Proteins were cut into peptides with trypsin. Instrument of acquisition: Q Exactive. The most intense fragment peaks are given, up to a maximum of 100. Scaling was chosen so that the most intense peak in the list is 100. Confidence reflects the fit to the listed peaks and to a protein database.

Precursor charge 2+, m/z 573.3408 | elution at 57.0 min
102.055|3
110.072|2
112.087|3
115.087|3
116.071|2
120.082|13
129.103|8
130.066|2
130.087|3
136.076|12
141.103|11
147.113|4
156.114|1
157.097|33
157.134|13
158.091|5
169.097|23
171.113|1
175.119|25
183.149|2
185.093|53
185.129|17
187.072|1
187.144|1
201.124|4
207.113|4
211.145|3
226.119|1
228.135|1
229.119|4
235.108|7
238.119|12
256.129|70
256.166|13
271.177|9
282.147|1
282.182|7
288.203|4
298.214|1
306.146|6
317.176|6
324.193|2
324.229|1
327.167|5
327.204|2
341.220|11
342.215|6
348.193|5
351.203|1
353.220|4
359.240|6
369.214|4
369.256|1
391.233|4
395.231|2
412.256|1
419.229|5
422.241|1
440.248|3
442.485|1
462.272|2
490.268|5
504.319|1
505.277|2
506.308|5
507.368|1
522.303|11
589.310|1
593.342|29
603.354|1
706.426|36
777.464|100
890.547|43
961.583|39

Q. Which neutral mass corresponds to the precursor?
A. Neutral mass: 1144.667 Da; formula: (m/z − 1.00728) × 2.

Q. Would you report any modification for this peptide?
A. No modification to report.

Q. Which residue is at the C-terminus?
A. Arginine (R).

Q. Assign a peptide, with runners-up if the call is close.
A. SPAIALAYALR - 0.99

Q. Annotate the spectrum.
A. {"y1": 175.119, "y2": 288.203, "y3": 359.240, "y4": 522.303, "y5": 593.342, "y6": 706.426, "y7": 777.464, "y8": 890.547, "y9": 961.583, "b2": 185.093, "b3": 256.129, "b4": 369.214, "b5": 440.248, "y1-NH3": 158.091, "y2-NH3": 271.177, "y3-NH3": 342.215, "y4-NH3": 505.277, "b3-H2O": 238.119, "b4-H2O": 351.203, "b5-H2O": 422.241, "a2": 157.097, "a3": 228.135, "a4": 341.220, "a5": 412.256, "PA-CO internal": 141.103, "AI-CO internal": 157.134, "PA internal": 169.097, "AI internal": 185.129, "AY-CO internal": 207.113, "AY internal": 235.108, "AIA internal": 256.166, "PAI internal": 282.182, "IAL internal": 298.214, "AYA internal": 306.146, "LAY internal": 348.193, "PAIA internal": 353.220, "ALAY internal": 419.229, "imm(R-NH3)": 112.087, "imm(Y)": 136.076}

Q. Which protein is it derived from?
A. DegT/DnrJ/EryC1/StrS aminotransferase family protein (TPHV1_10277, A0A0B7GPW2, Treponema phagedenis), residues 54 to 64; the same sequence is also encoded elsewhere (other genes: 1).

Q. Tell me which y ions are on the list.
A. y1, y2, y3, y4, y5, y6, y7, y8 and y9.

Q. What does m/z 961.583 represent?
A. m/z 961.583 is labelled y9, which refers to the last 9 residues (AIALAYALR), charge 1+.